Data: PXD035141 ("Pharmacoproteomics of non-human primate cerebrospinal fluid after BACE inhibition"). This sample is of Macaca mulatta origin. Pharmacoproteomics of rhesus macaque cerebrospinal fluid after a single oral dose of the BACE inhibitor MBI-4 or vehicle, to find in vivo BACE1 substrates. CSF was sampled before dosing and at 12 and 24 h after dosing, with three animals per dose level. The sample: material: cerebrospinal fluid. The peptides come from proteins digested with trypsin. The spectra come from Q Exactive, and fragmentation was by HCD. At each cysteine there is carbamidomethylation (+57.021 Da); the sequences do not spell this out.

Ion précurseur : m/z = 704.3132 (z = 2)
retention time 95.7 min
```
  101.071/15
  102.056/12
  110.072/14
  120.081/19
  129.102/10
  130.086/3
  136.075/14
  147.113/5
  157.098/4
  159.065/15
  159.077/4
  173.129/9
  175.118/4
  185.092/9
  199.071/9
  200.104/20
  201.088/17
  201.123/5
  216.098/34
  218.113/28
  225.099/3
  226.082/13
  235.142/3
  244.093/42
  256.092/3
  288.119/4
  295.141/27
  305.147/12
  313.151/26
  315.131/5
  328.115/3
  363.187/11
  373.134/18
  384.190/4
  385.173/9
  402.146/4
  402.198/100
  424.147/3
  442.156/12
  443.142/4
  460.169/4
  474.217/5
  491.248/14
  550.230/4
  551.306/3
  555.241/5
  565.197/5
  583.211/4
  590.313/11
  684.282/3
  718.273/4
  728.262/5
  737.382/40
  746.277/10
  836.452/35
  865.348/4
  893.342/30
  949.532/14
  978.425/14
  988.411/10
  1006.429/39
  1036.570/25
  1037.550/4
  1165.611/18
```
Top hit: HSAGDDYFIPSQA - 0.99
Formula: C62H86N16O22; Precursor mass error: +1.1 ppm; Intensity explained: 57%; Cleavage: one end was not made by the enzyme; Order not fixed by the main ion series: H1-S2, A3-D6, Q12-A13
Interpreted peaks:
```
  101.071/15 "Imm-Q"
  102.056/12 "?"
  110.072/14 "Imm-H"
  120.081/19 "Imm-F"
  129.102/10 "?"
  130.086/3 "?"
  136.075/14 "Imm-Y"
  147.113/5 "?"
  157.098/4 "?"
  159.065/15 "?"
  159.077/4 "?"
  173.129/9 "?"
  175.118/4 "?"
  185.092/9 "?"
  199.071/9 "?"
  200.104/20 "y2-H2O"
  201.088/17 "y2-NH3"
  201.123/5 "?"
  216.098/34 "internal SAG"
  218.113/28 "y2"
  225.099/3 "b2"
  226.082/13 "?"
  235.142/3 "?"
  244.093/42 "internal AGD"
  256.092/3 "?"
  288.119/4 "y3-NH3"
  295.141/27 "internal PSQ-H2O"
  305.147/12 "y3"
  313.151/26 "internal PSQ"
  315.131/5 "?"
  328.115/3 "?"
  363.187/11 "?"
  373.134/18 "?"
  384.190/4 "y4-H2O"
  385.173/9 "y4-NH3"
  402.146/4 "?"
  402.198/100 "y4"
  424.147/3 "?"
  442.156/12 "?"
  443.142/4 "?"
  460.169/4 "?"
  474.217/5 "?"
  491.248/14 "?"
  550.230/4 "?"
  551.306/3 "?"
  555.241/5 "?"
  565.197/5 "b6-H2O"
  583.211/4 "b6"
  590.313/11 "?"
  684.282/3 "?"
  718.273/4 "?"
  728.262/5 "b7-H2O"
  737.382/40 "?"
  746.277/10 "b7"
  836.452/35 "?"
  865.348/4 "a8"
  893.342/30 "b8"
  949.532/14 "?"
  978.425/14 "?"
  988.411/10 "b9-H2O"
  1006.429/39 "b9"
  1036.570/25 "?"
  1037.550/4 "?"
  1165.611/18 "?"
```